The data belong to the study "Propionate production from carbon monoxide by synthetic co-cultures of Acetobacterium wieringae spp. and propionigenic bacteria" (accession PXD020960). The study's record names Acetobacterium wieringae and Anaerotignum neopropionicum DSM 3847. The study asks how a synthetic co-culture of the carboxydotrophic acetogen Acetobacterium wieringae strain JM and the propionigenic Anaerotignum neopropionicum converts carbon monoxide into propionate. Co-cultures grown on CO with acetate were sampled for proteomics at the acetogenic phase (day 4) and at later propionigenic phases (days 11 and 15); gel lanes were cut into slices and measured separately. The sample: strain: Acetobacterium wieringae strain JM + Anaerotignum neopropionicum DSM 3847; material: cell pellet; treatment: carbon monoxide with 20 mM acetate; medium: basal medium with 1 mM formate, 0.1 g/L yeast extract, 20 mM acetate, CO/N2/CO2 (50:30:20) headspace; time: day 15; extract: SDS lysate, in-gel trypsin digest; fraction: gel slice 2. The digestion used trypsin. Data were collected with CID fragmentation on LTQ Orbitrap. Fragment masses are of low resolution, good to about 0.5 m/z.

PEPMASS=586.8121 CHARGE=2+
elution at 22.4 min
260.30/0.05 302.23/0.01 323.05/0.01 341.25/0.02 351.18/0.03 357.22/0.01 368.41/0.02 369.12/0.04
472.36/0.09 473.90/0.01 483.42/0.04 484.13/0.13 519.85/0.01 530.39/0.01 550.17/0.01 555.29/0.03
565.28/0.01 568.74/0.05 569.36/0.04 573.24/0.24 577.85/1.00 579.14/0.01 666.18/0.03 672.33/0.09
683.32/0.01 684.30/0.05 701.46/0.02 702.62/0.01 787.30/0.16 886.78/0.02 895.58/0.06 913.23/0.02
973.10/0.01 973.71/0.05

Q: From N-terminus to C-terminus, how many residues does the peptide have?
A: 11 residues.

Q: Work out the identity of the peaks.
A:
mz,ion
260.30,y(2) +LK
472.36,y(4) +PD
573.24,y(5) +T
672.33,y(6) +V
787.30,y(7) +D
973.71,y(9) +SV
701.46,b(7)
555.29,y(5)-H2O
369.12,b(4)-NH3
483.42,b(5)-H2O
484.13,b(5)-NH3
684.30,b(7)-NH3
895.58,b(9)-H2O
577.85,parent-H2O++
702.62,b(7) isotope

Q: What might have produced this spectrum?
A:
  QASVDVTPDLK	99%

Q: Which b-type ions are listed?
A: b7.

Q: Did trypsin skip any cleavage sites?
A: No.

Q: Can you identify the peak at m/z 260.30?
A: The identity of the m/z 260.30 peak is y(2): the last 2 residues (LK), charge 1+.